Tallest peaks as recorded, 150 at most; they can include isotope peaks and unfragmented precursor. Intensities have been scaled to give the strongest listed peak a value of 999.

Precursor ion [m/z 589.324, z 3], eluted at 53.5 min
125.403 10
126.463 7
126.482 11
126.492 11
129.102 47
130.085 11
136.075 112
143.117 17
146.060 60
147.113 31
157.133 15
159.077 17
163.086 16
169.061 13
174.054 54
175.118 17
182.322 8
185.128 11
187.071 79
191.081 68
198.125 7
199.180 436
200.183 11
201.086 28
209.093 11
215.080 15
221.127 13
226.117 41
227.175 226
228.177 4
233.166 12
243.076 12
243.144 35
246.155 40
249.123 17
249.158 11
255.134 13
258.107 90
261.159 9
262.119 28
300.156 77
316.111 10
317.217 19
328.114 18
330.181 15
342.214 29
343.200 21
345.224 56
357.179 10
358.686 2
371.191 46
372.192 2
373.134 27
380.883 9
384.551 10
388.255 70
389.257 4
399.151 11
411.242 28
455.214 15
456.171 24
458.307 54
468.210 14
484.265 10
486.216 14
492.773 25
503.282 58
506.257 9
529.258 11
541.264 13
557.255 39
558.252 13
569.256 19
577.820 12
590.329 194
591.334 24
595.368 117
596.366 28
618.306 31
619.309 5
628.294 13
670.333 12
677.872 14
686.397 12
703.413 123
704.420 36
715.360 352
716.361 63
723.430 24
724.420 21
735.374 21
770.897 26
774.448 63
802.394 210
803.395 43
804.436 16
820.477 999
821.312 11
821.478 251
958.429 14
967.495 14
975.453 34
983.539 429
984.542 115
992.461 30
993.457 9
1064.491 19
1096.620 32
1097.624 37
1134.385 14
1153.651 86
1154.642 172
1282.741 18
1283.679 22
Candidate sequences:
1. ILADAEGLYPQHLVAR [near certain, 99%]
Modified residues: none | Molecular formula: C80H128N22O23 | Intensity explained: 57% | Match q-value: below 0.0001 | Protein match: Ankyrin repeat protein nuc-2 (SMACR_06722, A0A8S8ZSB0) | Location: 428-443 | Precursor neutral mass: 1764.950 Da
What each peak is:
820.477: y7
199.180: a2
983.539: y8
821.478: y7 13C
227.175: b2
595.368: y5
984.542: y8 13C
136.075: imm Y
258.107: internal ADA
1153.651: y10
187.071: internal AD
300.156: internal LAD
345.224: y3
458.307: y4
371.191: internal LADA
226.117: internal PQ
246.155: y2
1097.624: y9 13C
1096.620: y9
201.086: internal AE
596.366: y5 13C
373.134: internal DAEG
723.430: y6
175.118: y1
159.077: internal AD-CO
157.133: internal LA-CO
670.333: b7
200.183: a2 13C
185.128: internal LA
316.111: internal DAE
198.125: internal PQ-CO
228.177: b2 13C
372.192: internal LADA 13C

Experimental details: Sample: Sordaria macrospora. The sample: strain: R19027 (wild type); genotype: wild type; genome: PRJNA391581; material: mycelium; time: 7 days; medium: BMM liquid medium; method: trypsin digestion, pH 8. Digestion protease: trypsin.